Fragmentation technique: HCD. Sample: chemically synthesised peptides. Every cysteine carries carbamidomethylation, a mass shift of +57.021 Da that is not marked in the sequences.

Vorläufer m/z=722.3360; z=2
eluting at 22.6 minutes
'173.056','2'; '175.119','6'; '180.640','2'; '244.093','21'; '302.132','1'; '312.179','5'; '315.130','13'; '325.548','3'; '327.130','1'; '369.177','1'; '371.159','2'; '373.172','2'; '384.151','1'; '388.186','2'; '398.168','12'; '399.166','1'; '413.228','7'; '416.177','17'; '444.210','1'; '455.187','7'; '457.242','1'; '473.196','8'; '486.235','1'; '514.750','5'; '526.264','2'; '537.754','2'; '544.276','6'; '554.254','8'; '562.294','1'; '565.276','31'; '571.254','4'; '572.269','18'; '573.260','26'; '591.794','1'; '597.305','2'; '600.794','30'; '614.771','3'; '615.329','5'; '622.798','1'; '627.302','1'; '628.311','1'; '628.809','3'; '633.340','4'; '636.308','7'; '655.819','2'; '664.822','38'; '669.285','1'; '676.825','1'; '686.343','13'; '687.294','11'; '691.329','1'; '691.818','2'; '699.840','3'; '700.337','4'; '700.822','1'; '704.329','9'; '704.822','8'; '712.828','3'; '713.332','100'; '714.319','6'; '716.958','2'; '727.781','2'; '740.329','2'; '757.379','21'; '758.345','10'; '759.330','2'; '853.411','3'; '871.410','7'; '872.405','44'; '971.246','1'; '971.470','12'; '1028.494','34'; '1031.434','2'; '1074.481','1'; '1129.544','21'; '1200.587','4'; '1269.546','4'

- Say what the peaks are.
  713.332 is precursor-H2O²⁺ | 872.405 is y7 | 664.822 is y13²⁺ | 1028.494 is y9 | 565.276 is y10²⁺ | 600.794 is y11²⁺ | 573.260 is y4 | 244.093 is b3 | 1129.544 is y10 | 757.379 is y6 | 572.269 is b7 | 416.177 is b5 | 315.130 is b4 | 686.343 is y5 | 398.168 is b5-H2O | 971.470 is y8 | 687.294 is b8 | 758.345 is b9 | 554.254 is b7-H2O | 473.196 is b6 | 413.228 is y3 | 636.308 is y12²⁺ | 455.187 is b6-H2O | 871.410 is b10 | 175.119 is y1 | 544.276 is a7 | 312.179 is y2 | 514.750 is y9²⁺ | 1200.587 is y11 | 1269.546 is b13 | 853.411 is b10-H2O | 740.329 is b9-H2O | 388.186 is a5 | 655.819 is y13-H2O²⁺ | 173.056 is b2 | 1031.434 is b11 | 373.172 is TGVD internal | 591.794 is y11-H2O²⁺ | 669.285 is b8-H2O | 627.302 is y12-H2O²⁺ | 486.235 is y8²⁺

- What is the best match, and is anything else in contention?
  DGAATGVDAICTHR
Match confidence: 99%

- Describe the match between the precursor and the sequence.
  Calculated m/z 722.3359 implies an error of +0.2 ppm.

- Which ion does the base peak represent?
  m/z 713.332 is identified as precursor-H2O²⁺, representing the whole peptide after loss of water.